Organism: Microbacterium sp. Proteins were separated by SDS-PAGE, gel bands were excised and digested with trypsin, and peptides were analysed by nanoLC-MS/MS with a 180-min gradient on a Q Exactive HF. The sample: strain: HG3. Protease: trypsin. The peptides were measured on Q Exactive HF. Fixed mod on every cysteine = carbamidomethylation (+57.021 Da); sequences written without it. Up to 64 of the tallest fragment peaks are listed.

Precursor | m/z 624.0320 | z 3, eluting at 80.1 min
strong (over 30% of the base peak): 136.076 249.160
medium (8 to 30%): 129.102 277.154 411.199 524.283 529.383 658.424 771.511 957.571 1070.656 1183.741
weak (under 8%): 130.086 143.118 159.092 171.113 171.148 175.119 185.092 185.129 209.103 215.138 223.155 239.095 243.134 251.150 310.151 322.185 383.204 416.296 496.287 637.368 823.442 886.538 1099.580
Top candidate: YITTAHLIADIELLRK [99%]
PTMs: none | Molecular formula: C86H144N22O24 | Calculated monoisotopic mass: 1869.0724 Da | Mass error: +1.0 ppm | Intensity explained: 86% | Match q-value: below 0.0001 | Precursor neutral mass: 1869.074 Da | Order not fixed by the main ion series: Y1-I2, T3-H6, L14-K16
Peak assignments: 416.296 y3, 529.383 y4, 658.424 y5, 771.511 y6, 886.538 y7, 957.571 y8, 1070.656 y9, 1183.741 y10, 277.154 b2, 1099.580 b10, 129.102 y1-18, 130.086 y1-17, 249.160 a2, 185.129 int(IA), 209.103 int(AH), 215.138 int(IT), 223.155 int(HL-28), 243.134 int(IE), 251.150 int(HL), 310.151 int(TAH), 322.185 int(AHL), 411.199 int(TTAH), 136.076 immonium Y